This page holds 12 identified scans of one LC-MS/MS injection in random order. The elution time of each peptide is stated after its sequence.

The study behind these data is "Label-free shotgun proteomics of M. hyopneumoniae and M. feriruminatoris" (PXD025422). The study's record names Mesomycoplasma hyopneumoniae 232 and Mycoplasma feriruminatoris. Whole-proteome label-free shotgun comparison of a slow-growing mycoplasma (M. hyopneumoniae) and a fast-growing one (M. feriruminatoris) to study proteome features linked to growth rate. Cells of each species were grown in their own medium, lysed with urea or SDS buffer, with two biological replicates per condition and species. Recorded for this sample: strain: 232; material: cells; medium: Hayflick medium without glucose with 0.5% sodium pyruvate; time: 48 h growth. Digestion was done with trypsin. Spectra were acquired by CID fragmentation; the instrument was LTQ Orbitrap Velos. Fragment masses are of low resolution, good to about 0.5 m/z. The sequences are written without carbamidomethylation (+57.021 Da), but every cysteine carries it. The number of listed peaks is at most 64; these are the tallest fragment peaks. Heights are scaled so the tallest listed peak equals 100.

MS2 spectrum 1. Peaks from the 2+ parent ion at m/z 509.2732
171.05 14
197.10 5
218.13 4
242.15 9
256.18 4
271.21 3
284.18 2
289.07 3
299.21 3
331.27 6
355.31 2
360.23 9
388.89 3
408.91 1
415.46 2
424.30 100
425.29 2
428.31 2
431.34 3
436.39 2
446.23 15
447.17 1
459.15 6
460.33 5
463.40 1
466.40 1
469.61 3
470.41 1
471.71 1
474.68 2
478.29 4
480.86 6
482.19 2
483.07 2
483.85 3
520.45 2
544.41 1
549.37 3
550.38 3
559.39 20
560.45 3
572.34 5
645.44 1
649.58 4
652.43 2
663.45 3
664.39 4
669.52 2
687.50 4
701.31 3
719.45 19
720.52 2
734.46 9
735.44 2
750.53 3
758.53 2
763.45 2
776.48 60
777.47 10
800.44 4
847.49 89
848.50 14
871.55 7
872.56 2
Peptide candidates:
1. GLAGCLDLAK [high]
Matched peaks: y2 (218.13), y3 (331.27), y4 (446.23), y5 (559.39), y6 (719.45), y6²⁺ (360.23), y7 (776.48), y7²⁺ (388.89), y8 (847.49), y8²⁺ (424.30), y9²⁺ (480.86), b2 (171.05), b3 (242.15), b4 (299.21), b5 (459.15), b6 (572.34), b7 (687.50), b8 (800.44), b9 (871.55), a4 (271.21), y4 M+1 (447.17), y5 M+1 (560.45), y6 M+1 (720.52), y7 M+1 (777.47), y8 M+1 (848.50), b9 M+1 (872.56)
tR = 61.1 min

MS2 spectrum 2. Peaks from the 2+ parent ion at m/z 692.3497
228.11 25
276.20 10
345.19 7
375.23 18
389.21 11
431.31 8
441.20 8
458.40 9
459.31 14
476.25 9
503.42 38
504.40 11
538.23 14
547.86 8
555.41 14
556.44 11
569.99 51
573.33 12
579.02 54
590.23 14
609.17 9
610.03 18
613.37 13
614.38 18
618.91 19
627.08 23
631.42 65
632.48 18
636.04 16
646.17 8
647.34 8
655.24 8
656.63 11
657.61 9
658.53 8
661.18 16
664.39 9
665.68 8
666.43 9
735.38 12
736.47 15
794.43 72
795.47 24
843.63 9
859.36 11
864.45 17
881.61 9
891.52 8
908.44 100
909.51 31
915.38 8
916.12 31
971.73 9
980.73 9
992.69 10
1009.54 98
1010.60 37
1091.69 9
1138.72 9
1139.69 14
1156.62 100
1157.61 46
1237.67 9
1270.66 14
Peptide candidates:
1. INFTNYQNLEK [high]
Matched peaks: y2 (276.20), y3 (389.21), y4 (503.42), y5 (631.42), y6 (794.43), y7 (908.44), y8 (1009.54), y9 (1156.62), y9²⁺ (579.02), y10 (1270.66), y10²⁺ (636.04), b2 (228.11), b3 (375.23), b4 (476.25), b5 (590.23), b10 (1237.67), y5-H2O (613.37), y5-NH3 (614.38), y9-H2O²⁺ (569.99), b4-NH3 (459.31), b5-NH3 (573.33), b6-H2O (735.38), b7-NH3 (864.45), y4 M+1 (504.40), y5 M+1 (632.48), y6 M+1 (795.47), y7 M+1 (909.51), y8 M+1 (1010.60), y9 M+1 (1157.61)
tR = 66.0 min

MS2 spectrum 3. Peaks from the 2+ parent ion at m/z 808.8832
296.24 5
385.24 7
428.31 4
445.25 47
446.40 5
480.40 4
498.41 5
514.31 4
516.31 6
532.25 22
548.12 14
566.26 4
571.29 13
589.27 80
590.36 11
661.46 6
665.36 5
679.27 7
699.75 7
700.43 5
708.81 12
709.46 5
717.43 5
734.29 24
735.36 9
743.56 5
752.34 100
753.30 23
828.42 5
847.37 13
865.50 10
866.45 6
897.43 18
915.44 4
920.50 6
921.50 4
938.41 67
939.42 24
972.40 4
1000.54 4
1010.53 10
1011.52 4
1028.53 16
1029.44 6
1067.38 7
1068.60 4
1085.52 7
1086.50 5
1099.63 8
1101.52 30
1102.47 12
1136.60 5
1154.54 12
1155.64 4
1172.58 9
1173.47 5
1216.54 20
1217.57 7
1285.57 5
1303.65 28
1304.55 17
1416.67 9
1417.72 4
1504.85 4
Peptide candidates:
1. ISLSDYWYGSPNSK [high]
Matched peaks: y4 (445.25), y5 (532.25), y6 (589.27), y7 (752.34), y8 (938.41), y9 (1101.52), y10 (1216.54), y11 (1303.65), y12 (1416.67), y12²⁺ (708.81), b5 (516.31), b6 (679.27), b7 (865.50), b8 (1028.53), b9 (1085.52), b10 (1172.58), y4-NH3 (428.31), y5-H2O (514.31), y6-H2O (571.29), y7-H2O (734.29), y8-H2O (920.50), y11-H2O (1285.57), b3-H2O (296.24), b5-H2O (498.41), b6-H2O (661.46), b7-H2O (847.37), b8-H2O (1010.53), b10-H2O (1154.54), a8 (1000.54), y4 M+1 (446.40), y6 M+1 (590.36), y7 M+1 (753.30), b7 M+1 (866.45), y8 M+1 (939.42), b8-H2O M+1 (1011.52), b8 M+1 (1029.44), b9 M+1 (1086.50), y9 M+1 (1102.47), b10-H2O M+1 (1155.64), b10 M+1 (1173.47), y10 M+1 (1217.57), y11 M+1 (1304.55), y12 M+1 (1417.72)
tR = 81.6 min

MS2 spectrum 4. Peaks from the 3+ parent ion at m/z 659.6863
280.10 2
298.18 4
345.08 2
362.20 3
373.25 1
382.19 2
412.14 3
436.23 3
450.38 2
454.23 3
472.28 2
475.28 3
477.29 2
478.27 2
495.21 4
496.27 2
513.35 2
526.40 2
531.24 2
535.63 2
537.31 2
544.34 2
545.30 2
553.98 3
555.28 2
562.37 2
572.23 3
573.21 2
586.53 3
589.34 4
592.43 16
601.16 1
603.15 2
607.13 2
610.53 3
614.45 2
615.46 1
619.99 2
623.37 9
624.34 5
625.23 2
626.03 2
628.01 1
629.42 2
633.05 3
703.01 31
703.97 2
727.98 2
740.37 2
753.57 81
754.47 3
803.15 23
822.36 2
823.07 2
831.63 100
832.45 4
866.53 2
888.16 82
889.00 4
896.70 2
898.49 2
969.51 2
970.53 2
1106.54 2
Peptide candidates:
1. TTLGVTGQLHAEAYALGFK [high]
Matched peaks: y9 (969.51), y10 (1106.54), y10²⁺ (553.98), y11²⁺ (610.53), y13²⁺ (703.01), y14²⁺ (753.57), y15²⁺ (803.15), y16²⁺ (831.63), y17²⁺ (888.16), y17³⁺ (592.43), b5 (472.28), b9²⁺ (436.23), b3-H2O (298.18), b5-H2O (454.23), b6-H2O (555.28), y9 M+1 (970.53)
tR = 86.8 min

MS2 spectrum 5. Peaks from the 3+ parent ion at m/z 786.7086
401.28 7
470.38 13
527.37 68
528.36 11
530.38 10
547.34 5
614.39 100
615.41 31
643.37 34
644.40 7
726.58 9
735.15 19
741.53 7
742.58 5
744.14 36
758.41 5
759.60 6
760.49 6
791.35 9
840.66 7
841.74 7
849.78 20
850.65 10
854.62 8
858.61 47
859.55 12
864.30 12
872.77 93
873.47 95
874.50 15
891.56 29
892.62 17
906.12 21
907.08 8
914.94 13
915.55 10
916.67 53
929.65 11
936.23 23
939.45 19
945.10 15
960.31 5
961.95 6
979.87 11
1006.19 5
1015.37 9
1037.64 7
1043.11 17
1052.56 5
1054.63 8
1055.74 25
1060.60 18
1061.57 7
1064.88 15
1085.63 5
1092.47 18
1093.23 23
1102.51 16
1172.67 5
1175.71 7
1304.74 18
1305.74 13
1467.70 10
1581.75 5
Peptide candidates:
1. MVVAEITQGMDEYNYSGPVVR [high]
Matched peaks: y4 (470.38), y5 (527.37), y6 (614.39), y8 (891.56), y9 (1054.63), y13²⁺ (744.14), y15²⁺ (858.61), y16²⁺ (914.94), y17²⁺ (979.87), y18²⁺ (1015.37), y19²⁺ (1064.88), b4 (401.28), b5 (530.38), b6 (643.37), b9 (929.65), b10 (1060.60), b11 (1175.71), b12 (1304.74), b13 (1467.70), b14 (1581.75), b14²⁺ (791.35), b15²⁺ (872.77), b16²⁺ (916.67), b17²⁺ (945.10), b19²⁺ (1043.11), b20²⁺ (1092.47), y7-H2O (759.60), y9-NH3 (1037.64), y16-H2O²⁺ (906.12), y18-H2O²⁺ (1006.19), y19-H2O²⁺ (1055.74), b8-H2O (854.62), b17-H2O²⁺ (936.23), y5 M+1 (528.36), y6 M+1 (615.41), b6 M+1 (644.40), y8 M+1 (892.62), b10 M+1 (1061.57), b12 M+1 (1305.74)
tR = 86.3 min

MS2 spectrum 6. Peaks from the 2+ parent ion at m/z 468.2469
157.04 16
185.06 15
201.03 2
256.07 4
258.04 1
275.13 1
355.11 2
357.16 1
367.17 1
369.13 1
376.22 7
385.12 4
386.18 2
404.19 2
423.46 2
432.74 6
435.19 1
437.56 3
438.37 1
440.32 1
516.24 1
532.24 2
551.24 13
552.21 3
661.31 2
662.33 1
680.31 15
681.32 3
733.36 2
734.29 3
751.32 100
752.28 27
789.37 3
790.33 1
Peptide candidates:
1. AIAEFEQK [high]
Matched peaks: y2 (275.13), y3 (404.19), y4 (551.24), y5 (680.31), y6 (751.32), y6²⁺ (376.22), y7²⁺ (432.74), b2 (185.06), b3 (256.07), b4 (385.12), b5 (532.24), b6 (661.31), b7 (789.37), y6-NH3 (734.29), a2 (157.04), y4 M+1 (552.21), y5 M+1 (681.32), y6 M+1 (752.28), b7 M+1 (790.33)
tR = 41.0 min

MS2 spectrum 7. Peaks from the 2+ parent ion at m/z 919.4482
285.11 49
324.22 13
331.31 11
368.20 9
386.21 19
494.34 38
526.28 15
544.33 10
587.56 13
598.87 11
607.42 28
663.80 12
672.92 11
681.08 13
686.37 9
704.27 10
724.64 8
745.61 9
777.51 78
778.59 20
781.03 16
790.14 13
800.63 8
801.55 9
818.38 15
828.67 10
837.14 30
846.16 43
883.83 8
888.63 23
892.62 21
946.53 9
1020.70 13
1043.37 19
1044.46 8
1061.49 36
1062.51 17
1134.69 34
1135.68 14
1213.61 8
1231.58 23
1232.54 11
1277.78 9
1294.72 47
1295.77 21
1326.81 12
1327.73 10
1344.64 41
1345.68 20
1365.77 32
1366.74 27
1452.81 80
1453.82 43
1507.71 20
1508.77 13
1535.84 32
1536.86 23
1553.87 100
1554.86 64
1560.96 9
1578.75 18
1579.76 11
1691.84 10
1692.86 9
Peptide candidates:
1. FHTSACNQDGLIYAIK [high]
Matched peaks: y3 (331.31), y4 (494.34), y5 (607.42), y7 (777.51), y8 (892.62), y9 (1020.70), y10 (1134.69), y11 (1294.72), y12 (1365.77), y13 (1452.81), y14 (1553.87), y15²⁺ (846.16), b2 (285.11), b3 (386.21), b5 (544.33), b6 (704.27), b7 (818.38), b8 (946.53), b9 (1061.49), b11 (1231.58), b12 (1344.64), b12²⁺ (672.92), b13 (1507.71), b14 (1578.75), b14²⁺ (790.14), b15 (1691.84), y11-NH3 (1277.78), y15-H2O²⁺ (837.14), b3-H2O (368.20), b5-H2O (526.28), b6-H2O (686.37), b9-H2O (1043.37), b11-H2O (1213.61), y7 M+1 (778.59), b9 M+1 (1062.51), y10 M+1 (1135.68), b11 M+1 (1232.54), y11 M+1 (1295.77), b12 M+1 (1345.68), y12 M+1 (1366.74), y13 M+1 (1453.82), b13 M+1 (1508.77), y14 M+1 (1554.86), b14 M+1 (1579.76), b15 M+1 (1692.86)
tR = 64.3 min

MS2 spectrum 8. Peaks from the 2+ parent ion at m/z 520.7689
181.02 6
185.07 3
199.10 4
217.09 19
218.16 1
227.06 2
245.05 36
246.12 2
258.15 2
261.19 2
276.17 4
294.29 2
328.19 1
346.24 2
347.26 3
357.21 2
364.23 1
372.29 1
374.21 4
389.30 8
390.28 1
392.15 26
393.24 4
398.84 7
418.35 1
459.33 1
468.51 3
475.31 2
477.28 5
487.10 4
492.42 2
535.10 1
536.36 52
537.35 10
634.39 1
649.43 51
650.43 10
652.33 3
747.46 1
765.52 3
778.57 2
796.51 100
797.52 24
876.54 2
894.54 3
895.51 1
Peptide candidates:
1. DEFIFLEK [high]
Matched peaks: y2 (276.17), y3 (389.30), y4 (536.36), y5 (649.43), y6 (796.51), y6²⁺ (398.84), b2 (245.05), b3 (392.15), b5 (652.33), b6 (765.52), b7 (894.54), b3-H2O (374.21), a2 (217.09), a4 (477.28), y3 M+1 (390.28), b3 M+1 (393.24), y4 M+1 (537.35), y5 M+1 (650.43), y6 M+1 (797.52), b7 M+1 (895.51)
tR = 84.6 min

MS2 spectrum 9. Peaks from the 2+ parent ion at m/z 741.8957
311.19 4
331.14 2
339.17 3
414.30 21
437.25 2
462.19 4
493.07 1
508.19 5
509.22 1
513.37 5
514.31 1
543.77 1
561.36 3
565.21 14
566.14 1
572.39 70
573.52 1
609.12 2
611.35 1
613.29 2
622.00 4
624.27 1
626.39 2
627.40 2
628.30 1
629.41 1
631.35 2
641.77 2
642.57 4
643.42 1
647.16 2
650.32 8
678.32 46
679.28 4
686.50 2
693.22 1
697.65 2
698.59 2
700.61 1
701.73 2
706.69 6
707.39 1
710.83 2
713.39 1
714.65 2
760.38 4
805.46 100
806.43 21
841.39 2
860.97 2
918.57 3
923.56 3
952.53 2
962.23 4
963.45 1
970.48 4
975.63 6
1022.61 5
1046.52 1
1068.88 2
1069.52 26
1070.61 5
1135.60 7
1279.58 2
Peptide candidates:
1. [Gln->pyro-Glu]-QEVPAGIYEVPIGK [high]
Matched peaks: y4 (414.30), y5 (513.37), y6 (642.57), y7 (805.46), y8 (918.57), y9 (975.63), y11²⁺ (572.39), y12²⁺ (622.00), b5 (508.19), b6 (565.21), b7 (678.32), b8 (841.39), b9 (970.48), b10 (1069.52), a7 (650.32), b5 M+1 (509.22), y5 M+1 (514.31), b6 M+1 (566.14), y6 M+1 (643.42), b7 M+1 (679.28), y7 M+1 (806.43), b10 M+1 (1070.61)
tR = 84.8 min

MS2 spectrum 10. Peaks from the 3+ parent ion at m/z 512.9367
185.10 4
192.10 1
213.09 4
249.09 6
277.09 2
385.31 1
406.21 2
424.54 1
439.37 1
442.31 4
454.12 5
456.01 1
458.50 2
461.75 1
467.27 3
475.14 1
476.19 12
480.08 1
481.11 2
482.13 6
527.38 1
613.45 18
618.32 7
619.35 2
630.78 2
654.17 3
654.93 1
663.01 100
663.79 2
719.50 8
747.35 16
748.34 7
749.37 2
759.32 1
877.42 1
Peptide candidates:
1. VLVGDHQQM[Oxidation]QPIR [high]
Matched peaks: y10²⁺ (613.45), y11²⁺ (663.01), y11³⁺ (442.31), y12²⁺ (719.50), b2 (213.09)
tR = 34.3 min

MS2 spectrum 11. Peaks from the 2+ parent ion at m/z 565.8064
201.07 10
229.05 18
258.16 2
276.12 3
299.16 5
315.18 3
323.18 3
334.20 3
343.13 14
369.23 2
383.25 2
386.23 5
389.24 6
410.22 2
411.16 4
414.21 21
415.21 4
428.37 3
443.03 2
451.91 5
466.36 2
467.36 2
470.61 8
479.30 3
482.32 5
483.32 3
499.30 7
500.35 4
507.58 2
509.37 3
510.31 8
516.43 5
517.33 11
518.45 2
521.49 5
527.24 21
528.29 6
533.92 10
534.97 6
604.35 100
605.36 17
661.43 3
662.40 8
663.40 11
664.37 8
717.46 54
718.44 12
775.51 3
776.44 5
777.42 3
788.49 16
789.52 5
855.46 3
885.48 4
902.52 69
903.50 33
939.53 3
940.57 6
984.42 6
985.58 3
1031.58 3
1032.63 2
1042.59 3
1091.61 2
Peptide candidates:
1. VENAISQLEK [high]
Matched peaks: y2 (276.12), y3 (389.24), y4 (517.33), y5 (604.35), y6 (717.46), y7 (788.49), y8 (902.52), y9 (1031.58), b2 (229.05), b3 (343.13), b4 (414.21), b5 (527.24), b8 (855.46), b9 (984.42), y2-H2O (258.16), y8-NH3 (885.48), b5-H2O (509.37), b5-NH3 (510.31), a2 (201.07), a3 (315.18), a4 (386.23), b4 M+1 (415.21), y4 M+1 (518.45), b5 M+1 (528.29), y5 M+1 (605.36), y6 M+1 (718.44), y7 M+1 (789.52), y8 M+1 (903.50), b9 M+1 (985.58), y9 M+1 (1032.63)
tR = 52.0 min

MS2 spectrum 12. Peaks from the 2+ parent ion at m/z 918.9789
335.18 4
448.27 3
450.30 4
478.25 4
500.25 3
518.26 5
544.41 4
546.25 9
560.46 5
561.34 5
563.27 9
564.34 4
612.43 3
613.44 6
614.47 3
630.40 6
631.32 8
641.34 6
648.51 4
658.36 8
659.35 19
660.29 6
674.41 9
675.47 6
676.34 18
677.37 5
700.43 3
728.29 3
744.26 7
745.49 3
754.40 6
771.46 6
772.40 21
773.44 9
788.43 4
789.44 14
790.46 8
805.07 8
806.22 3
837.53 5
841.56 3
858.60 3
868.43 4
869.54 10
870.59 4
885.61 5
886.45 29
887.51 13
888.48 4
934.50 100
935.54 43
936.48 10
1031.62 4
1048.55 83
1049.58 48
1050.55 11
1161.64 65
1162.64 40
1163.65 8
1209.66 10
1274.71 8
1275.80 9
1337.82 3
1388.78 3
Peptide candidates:
1. LDYGNILNPYNTQLAK [high]
Matched peaks: y5 (560.46), y6 (674.41), y7 (837.53), y8 (934.50), y9 (1048.55), y10 (1161.64), y11 (1274.71), y12 (1388.78), y14²⁺ (805.07), b5 (563.27), b6 (676.34), b7 (789.44), y9-NH3 (1031.62), b5-NH3 (546.25), b6-H2O (658.36), b6-NH3 (659.35), b7-H2O (771.46), b7-NH3 (772.40), b8-H2O (885.61), b8-NH3 (886.45), b5 M+1 (564.34), b6-NH3 M+1 (660.29), b6 M+1 (677.37), b7-NH3 M+1 (773.44), b7 M+1 (790.46), b8-NH3 M+1 (887.51), y8 M+1 (935.54), y9 M+1 (1049.58), y10 M+1 (1162.64)
tR = 84.4 min